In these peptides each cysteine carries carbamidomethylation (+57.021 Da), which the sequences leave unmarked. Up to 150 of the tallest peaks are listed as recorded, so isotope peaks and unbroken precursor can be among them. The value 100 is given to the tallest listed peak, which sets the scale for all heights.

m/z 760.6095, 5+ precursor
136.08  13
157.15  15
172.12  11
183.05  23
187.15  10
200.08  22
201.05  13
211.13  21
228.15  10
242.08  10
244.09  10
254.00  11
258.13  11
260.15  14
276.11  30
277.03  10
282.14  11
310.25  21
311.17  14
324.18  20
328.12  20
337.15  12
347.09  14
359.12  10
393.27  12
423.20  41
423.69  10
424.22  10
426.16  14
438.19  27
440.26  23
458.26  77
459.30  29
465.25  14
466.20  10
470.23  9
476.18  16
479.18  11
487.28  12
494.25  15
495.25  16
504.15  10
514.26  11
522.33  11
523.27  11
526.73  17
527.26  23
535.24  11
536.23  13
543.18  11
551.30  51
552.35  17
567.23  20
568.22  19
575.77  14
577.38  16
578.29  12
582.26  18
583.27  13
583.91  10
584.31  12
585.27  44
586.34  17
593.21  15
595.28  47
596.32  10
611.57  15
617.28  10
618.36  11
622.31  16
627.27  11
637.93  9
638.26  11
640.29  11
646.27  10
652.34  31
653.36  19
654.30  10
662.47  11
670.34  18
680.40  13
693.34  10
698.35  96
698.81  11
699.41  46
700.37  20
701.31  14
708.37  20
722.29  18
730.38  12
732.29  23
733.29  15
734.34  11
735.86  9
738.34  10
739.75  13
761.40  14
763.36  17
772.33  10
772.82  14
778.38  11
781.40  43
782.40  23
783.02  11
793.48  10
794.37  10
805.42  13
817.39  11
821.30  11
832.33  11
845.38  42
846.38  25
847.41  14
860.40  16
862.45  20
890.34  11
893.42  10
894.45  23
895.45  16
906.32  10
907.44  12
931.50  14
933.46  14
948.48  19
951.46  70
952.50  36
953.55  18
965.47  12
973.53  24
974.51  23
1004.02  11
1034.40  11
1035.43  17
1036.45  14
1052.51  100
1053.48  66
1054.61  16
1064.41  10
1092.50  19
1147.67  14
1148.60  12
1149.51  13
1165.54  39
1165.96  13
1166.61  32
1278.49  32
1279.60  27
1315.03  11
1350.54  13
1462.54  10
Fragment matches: 183.05 (a2), 211.13 (b2), 242.08 (y2-H2O), 260.15 (y2), 276.11 (b5 2+), 324.18 (b3), 423.20 (b4), 440.26 (y4-H2O), 458.26 (y4), 459.30 (y4 13C), 551.30 (b5), 552.35 (b5 13C), 595.28 (y5), 596.32 (y5 13C), 652.34 (y6), 698.35 (b6), 763.36 (y7-H2O), 781.40 (y7), 782.40 (y7 13C), 845.38 (b7), 846.38 (b7 13C), 894.45 (y8), 895.45 (y8 13C), 933.46 (y9-H2O), 951.46 (y9), 952.50 (y9 13C), 973.53 (b8), 1052.51 (y10), 1053.48 (y10 13C), 1165.54 (y11), 1278.49 (y24 2+ or y12)
ID: IPIVQFFQAQANESLLHAQQAGEILTGLEGHPTLK
Match confidence: high, 99%
Precursor mass error: +0.2 ppm | Matched intensity: 40% | Cleavages seen: 16 of 34 | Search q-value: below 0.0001 | Protein's organism: Trichodesmium erythraeum | Neutral mass: 3798.011 Da | Residues whose order the peaks leave open: I1-P2, A9-I24, P32-T33, L34-K35

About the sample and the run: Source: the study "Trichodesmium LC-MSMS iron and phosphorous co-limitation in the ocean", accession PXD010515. Sample source (organism): Trichodesmium erythraeum IMS101. Sample conditions: strain: IMS101. Proteins were subjected to digestion with trypsin. Which instrument? Orbitrap Fusion. Low-resolution MS/MS; allow 0.5 m/z on fragment masses.